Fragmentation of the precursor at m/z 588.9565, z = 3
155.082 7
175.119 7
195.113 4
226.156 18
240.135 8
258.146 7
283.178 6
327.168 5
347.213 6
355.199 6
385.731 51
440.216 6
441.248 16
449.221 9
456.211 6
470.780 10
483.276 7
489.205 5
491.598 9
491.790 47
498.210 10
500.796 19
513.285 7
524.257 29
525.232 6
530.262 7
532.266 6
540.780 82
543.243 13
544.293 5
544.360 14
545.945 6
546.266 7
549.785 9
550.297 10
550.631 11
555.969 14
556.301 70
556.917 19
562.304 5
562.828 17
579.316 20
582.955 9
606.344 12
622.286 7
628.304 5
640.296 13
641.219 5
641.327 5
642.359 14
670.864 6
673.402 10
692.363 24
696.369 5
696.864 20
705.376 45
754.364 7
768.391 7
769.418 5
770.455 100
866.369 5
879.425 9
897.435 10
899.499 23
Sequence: (ac)-SKS(ph)ESPKEPEQLRK
Confidence: very high
Precursor mass error: +1.2 ppm
Share of listed intensity explained: 53%
Backbone bonds with an ion: 9 of 13
Residues the ladder does not order: P6-K7, Q11-K14
Labelled peaks: 770.46 y6 | 556.30 parent-H3PO4³⁺ | 385.73 y6²⁺ | 705.38 y12-H3PO4²⁺ | 899.50 y7 | 226.16 int. PK | 562.83 y9²⁺ | 441.25 y7-H2O²⁺ | 544.36 y4 | 543.24 b5-H3PO4 | 640.30 b6-H3PO4 | 606.34 y10²⁺ | 897.44 b8-H3PO4 | 673.40 y5 | 498.21 b8²⁺ | 582.96 parent-H2O³⁺ | 449.22 b8-H3PO4²⁺ | 240.14 b2-H2O | 768.39 b7-H3PO4 | 754.36 y12²⁺ | 258.15 b2 | 545.95 y13³⁺ | 670.86 y11²⁺ | 355.20 int. PKE | 456.21 b4-H3PO4 | 489.21 b8-H2O²⁺ | 327.17 b3-H3PO4 | 769.42 y13-H3PO4²⁺ | 641.22 b5 | 866.37 b7

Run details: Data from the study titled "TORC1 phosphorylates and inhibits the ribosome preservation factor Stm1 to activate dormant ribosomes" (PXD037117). Species in the dataset: Saccharomyces cerevisiae and Homo sapiens. Recorded for this sample: extract: phosphopeptides (Fe(III)-IMAC enrichment). The instrument was Orbitrap Fusion Lumos.